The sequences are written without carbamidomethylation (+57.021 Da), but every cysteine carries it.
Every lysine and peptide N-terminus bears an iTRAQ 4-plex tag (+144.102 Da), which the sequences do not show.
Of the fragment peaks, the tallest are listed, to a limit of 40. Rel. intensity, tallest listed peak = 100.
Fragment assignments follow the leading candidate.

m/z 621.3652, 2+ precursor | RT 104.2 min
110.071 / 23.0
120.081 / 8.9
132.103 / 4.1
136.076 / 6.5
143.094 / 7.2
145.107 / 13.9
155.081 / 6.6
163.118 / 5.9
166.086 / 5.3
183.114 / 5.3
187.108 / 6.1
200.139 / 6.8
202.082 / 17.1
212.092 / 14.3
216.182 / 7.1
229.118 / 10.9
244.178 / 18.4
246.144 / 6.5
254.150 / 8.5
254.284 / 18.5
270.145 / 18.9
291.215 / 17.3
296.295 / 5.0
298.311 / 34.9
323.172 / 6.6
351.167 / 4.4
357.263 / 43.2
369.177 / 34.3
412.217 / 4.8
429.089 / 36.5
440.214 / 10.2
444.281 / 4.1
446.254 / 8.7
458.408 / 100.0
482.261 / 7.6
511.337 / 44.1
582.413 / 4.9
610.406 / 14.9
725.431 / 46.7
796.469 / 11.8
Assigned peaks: {"y1": 132.103, "a1": 216.182, "y2-NH3": 229.118, "b1": 244.178, "y2": 246.144, "int PGV": 254.150, "b2": 357.263, "int PGVD": 369.177, "int PGVDA": 440.214, "b4": 511.337, "a5": 582.413, "b5": 610.406, "b6": 725.431, "b7": 796.469}
Putative peptide: VLPGVDALSNI [0.99]
Modifications: only the fixed ones
Theoretical neutral mass: 1240.7149 Da
Precursor error: +0.8 ppm
Share of listed intensity explained: 40%
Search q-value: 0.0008
Neutral mass: 1240.716 Da

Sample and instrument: The sample was sourced from Homo sapiens. Quantitative proteomics comparing a metastatic clone of the colorectal cancer cell line HCT116 with its non-metastatic parent clone. Samples were iTRAQ 4-plex labelled (metastatic: 116/117. Sample conditions: strain: HCT116; material: cells; health: colorectal cancer; itraq mix: metastatic clone (116, 117) vs non-metastatic parent clone (114, 115). Protease: trypsin. Which instrument? LTQ Orbitrap Velos.